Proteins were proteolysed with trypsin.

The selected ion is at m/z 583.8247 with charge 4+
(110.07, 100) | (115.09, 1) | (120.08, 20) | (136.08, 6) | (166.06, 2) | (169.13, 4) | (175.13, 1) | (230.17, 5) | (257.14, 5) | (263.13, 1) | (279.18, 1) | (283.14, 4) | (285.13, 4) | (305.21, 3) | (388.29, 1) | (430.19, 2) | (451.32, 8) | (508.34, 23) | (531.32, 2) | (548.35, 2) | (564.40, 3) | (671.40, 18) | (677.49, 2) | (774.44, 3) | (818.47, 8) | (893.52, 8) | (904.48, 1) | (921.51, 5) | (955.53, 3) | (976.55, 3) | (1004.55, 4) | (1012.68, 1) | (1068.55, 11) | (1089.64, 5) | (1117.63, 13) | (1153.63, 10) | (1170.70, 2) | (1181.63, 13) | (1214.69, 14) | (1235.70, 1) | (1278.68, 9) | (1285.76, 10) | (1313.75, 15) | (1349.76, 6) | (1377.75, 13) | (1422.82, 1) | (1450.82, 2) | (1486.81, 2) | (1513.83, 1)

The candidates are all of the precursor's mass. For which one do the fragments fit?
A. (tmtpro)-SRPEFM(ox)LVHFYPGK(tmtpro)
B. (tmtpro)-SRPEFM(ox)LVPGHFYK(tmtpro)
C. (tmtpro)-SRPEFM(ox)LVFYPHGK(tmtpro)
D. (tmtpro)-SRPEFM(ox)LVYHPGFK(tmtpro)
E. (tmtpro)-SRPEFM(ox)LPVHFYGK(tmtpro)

(E)

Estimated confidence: 99%
Annotation: y1+ (451.32), y2+ (508.34), y3+ (671.40), y4+ (818.47), y5+ (955.53), b2+ (548.35), b4+ (774.44), b5+ (921.51), b6+ (1068.55), b7+ (1181.63), b8+ (1278.68), b9+ (1377.75), b2-NH3+ (531.32), b5-NH3+ (904.48), b6-CH4SO+ (1004.55), b7-CH4SO+ (1117.63), b8-CH4SO+ (1214.69), b9-CH4SO+ (1313.75), b10-CH4SO+ (1450.82), a5+ (893.52), a7+ (1153.63), a9+ (1349.76), internal-HF-CO (257.14), internal-HF (285.13), Imm-H (110.07), Imm-F (120.08), Imm-Y (136.08), intact tag (305.21)